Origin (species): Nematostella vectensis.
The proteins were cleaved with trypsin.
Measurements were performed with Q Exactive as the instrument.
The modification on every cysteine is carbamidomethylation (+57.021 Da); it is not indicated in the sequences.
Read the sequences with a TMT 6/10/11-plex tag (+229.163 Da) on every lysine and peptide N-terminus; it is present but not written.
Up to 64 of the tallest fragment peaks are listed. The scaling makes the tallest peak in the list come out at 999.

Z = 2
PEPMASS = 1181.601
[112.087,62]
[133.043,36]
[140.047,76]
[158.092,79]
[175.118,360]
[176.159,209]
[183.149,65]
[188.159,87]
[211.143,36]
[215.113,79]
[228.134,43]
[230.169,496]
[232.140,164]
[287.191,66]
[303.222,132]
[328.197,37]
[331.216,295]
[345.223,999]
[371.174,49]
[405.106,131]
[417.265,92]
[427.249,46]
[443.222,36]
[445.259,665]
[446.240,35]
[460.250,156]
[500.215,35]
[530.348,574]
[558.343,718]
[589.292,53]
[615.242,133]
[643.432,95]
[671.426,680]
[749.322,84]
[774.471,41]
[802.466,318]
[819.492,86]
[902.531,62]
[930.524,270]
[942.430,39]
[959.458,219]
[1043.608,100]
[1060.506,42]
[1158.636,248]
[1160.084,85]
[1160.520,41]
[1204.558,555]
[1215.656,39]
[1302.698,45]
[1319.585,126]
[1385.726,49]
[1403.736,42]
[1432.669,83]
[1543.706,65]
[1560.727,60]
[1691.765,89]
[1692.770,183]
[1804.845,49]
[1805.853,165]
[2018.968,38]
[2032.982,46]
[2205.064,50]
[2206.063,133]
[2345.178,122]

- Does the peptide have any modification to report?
  The answer is no.

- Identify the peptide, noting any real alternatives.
  TNILMQLDGSTPICEDIGR (99%)

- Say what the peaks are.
  imm. R-17 112.087; imm. C(cam) 133.043; y1-17 158.092; y1 175.118; int PI-28 183.149; int PI 211.143; y2-17 215.113; int NI 228.134; cleaved tag 230.169; y2 232.140; a1 303.222; y3-17 328.197; b1 331.216; y3 345.223; int PIC 371.174; int CED 405.106; a2 417.265; b2-18 427.249; y4-17 443.222; b2 445.259; y4 460.250; int PICE 500.215; a3 530.348; b3 558.343; y5 589.292; int PICED 615.242; a4 643.432; b4 671.426; y6 749.322; a5 774.471; b5 802.466; a6 902.531; b6 930.524; y8-17 942.430; y8 959.458; b7 1043.608; y9 1060.506; b8 1158.636; y11 1204.558; b9 1215.656; b10 1302.698; y12 1319.585; b11-18 1385.726; b11 1403.736; y13 1432.669; y14-17 1543.706; y14 1560.727; y15 1691.765; y16 1804.845